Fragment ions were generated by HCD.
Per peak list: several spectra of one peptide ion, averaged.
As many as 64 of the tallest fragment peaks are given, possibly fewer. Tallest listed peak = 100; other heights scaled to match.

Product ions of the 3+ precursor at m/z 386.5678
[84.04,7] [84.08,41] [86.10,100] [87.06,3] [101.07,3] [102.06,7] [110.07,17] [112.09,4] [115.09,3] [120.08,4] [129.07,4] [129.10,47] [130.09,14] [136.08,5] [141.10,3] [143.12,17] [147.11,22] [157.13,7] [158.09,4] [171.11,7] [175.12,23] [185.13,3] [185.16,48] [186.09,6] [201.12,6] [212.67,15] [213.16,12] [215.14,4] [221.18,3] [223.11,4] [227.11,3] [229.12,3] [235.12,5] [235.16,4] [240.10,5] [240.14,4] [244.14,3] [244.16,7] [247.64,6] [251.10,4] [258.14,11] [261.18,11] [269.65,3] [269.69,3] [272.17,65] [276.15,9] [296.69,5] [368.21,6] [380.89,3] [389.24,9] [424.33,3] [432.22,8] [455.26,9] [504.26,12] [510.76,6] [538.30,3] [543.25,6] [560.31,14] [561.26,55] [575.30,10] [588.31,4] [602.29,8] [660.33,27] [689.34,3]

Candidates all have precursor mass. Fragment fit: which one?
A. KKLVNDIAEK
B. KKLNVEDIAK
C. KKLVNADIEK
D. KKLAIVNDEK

Pick C, KKLVNADIEK.

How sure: 99%
Annotated peaks:
* 86.10 = imm L/I
* 129.10 = b(2)^2
* 84.08 = imm K-NH3
* 147.11 = y(1)
* 130.09 = y(1)-NH3
* 504.26 = y(4)
* 258.14 = y(2)-H2O
* 575.30 = y(5)
* 276.15 = y(2)
* 389.24 = y(3)
* 102.06 = imm E
* 84.04 = imm E-H2O
* 380.89 = precursor-NH3^3
* 87.06 = imm N
* 689.34 = y(6)